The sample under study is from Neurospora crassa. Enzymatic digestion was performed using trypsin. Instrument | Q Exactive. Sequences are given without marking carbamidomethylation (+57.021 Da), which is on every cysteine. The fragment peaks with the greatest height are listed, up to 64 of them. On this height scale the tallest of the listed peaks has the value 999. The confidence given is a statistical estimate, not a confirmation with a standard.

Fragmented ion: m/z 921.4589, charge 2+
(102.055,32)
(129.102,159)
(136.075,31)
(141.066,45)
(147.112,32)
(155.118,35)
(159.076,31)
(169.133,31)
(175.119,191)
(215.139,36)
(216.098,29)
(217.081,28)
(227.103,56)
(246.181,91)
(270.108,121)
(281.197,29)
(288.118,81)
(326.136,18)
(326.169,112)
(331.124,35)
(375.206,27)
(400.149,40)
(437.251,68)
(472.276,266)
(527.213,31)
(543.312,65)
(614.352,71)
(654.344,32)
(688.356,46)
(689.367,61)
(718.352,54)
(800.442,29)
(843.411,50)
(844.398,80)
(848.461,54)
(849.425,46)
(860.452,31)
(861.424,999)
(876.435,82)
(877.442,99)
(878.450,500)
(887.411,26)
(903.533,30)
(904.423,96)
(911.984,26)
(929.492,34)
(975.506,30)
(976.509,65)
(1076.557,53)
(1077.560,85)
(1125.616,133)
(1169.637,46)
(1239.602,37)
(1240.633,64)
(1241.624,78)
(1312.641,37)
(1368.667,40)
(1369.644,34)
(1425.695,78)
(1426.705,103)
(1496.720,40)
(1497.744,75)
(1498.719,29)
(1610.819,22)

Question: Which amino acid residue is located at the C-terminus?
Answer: That is lysine (K).

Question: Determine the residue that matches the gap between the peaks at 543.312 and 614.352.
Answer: The step is 71.040; alanine (A) has residue mass 71.037 and matches it.

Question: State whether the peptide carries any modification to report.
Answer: No reportable modification.

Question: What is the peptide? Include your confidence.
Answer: ASEVDNTPVESVAAPEVK [0.99]

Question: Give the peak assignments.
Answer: immonium E at 102.055, y1-H2O at 129.102, b2-H2O at 141.066, y1 at 147.112, b2 at 159.076, y2 at 246.181, b3-H2O at 270.108, b3 at 288.118, int. PVE at 326.169, int. DNT at 331.124, y4 at 472.276, y5 at 543.312, y6 at 614.352, y8 at 800.442, y9 at 929.492, y11 at 1125.616

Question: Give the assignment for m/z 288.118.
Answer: The identity of the m/z 288.118 peak is b3: the first 3 residues (ASE), charge 1+.

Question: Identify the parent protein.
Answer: Uncharacterized protein (NCU01283, V5IMD1), residues 313 to 330.

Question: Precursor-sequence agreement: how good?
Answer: The calculated m/z comes out at 921.4600, for an error of -1.2 ppm.